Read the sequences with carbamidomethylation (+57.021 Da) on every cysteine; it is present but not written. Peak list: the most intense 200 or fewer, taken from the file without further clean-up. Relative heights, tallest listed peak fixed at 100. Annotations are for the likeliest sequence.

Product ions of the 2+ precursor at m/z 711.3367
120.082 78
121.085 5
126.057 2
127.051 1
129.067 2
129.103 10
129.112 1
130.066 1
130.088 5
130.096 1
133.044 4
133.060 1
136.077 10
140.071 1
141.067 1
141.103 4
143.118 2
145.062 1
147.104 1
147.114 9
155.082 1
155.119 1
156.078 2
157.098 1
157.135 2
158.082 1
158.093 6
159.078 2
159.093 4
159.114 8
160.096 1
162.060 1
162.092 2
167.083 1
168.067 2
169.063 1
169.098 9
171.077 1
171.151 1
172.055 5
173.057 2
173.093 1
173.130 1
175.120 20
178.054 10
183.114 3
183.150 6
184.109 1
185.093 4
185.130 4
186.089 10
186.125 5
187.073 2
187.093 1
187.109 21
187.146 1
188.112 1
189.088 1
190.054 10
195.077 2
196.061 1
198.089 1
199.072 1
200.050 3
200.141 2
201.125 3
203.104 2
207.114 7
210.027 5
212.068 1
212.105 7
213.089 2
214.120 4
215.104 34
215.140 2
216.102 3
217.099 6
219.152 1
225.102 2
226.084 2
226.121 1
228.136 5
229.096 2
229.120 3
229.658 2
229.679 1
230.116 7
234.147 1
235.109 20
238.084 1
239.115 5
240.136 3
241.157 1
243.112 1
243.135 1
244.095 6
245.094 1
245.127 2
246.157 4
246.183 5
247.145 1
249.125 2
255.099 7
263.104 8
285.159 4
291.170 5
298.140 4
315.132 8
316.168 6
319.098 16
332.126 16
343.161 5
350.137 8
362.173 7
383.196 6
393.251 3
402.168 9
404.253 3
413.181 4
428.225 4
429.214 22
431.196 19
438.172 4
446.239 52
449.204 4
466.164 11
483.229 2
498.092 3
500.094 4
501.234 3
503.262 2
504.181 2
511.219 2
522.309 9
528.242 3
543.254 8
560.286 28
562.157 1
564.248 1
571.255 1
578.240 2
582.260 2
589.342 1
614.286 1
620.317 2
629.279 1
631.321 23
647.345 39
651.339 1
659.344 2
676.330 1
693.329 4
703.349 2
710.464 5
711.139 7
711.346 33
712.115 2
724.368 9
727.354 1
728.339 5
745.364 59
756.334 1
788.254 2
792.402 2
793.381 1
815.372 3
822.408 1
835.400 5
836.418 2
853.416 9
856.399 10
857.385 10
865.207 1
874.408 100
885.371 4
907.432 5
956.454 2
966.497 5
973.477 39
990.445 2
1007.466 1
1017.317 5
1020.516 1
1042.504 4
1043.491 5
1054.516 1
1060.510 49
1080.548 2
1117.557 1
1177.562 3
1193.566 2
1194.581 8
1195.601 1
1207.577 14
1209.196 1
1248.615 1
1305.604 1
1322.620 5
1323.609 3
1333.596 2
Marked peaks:
  175.12 y1 +R
  446.24 y4 +PSS
  560.29 y5 +N
  631.32 y6 +A
  745.36 y7 +N
  874.41 y8 +E
  973.48 y9 +V
  1060.51 y10 +S
  1207.58 y11 +F
  215.10 b2 +VD
  362.17 b3 +F
  449.20 b4 +S
  158.09 y1-NH3
  245.13 y2-NH3
  428.23 y4-H2O
  429.21 y4-NH3
  543.25 y5-NH3
  727.35 y7-H2O
  728.34 y7-NH3
  856.40 y8-H2O
  857.39 y8-NH3
  956.45 y9-NH3
  1042.50 y10-H2O
  1043.49 y10-NH3
  431.20 b4-H2O
  187.11 a2
  711.35 parent^2+
  157.10 internal-PS-CO
  167.08 internal-PS-H2O
  184.11 internal-NP-CO
  185.09 internal-PS
  186.09 internal-NA
  201.13 internal-VE-CO
  207.11 internal-FS-CO
  212.11 internal-NP
  217.10 internal-FS-H2O
  226.08 internal-EN-H2O
  229.12 internal-VE
  235.11 internal-FS
  244.10 internal-EN
  263.10 internal-DF
  315.13 internal-ENA
  332.13 internal-DFS-H2O
  343.16 internal-VEN
  350.14 internal-DFS
  120.08 imm F
  121.09 imm F 13C
  187.09 internal-NA 13C
  188.11 a2 13C
Sequences that fit:
* VDFSVENANPSSR | high
Modifications: none
Molecular formula: C59H92N18O23
Calculated mass: 1420.6583 Da
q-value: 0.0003
Taxon: Homo sapiens

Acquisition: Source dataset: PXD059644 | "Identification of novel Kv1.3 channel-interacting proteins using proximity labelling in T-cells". Taxon: Homo sapiens. Proximity-labelling proteomics to find proteins interacting with the Kv1.3 potassium channel in Jurkat T cells. TurboID was fused to the N or C terminus of Kv1.3, or to a C-terminal fusion lacking the PDZ-binding motif, and stably expressed. Biotinylated proteins (streptavidin pull-down) and whole-cell proteomes were compared with untransduced control cells (n=3 per group). Sample conditions: strain: Jurkat clone E6-1; material: cells; medium: RPMI-1640 with 10% FBS. Cleaved with trypsin. Data acquired on Q Exactive. The peak lists were processed by MaxQuant, which moves fragments of known charge to their 1+ m/z.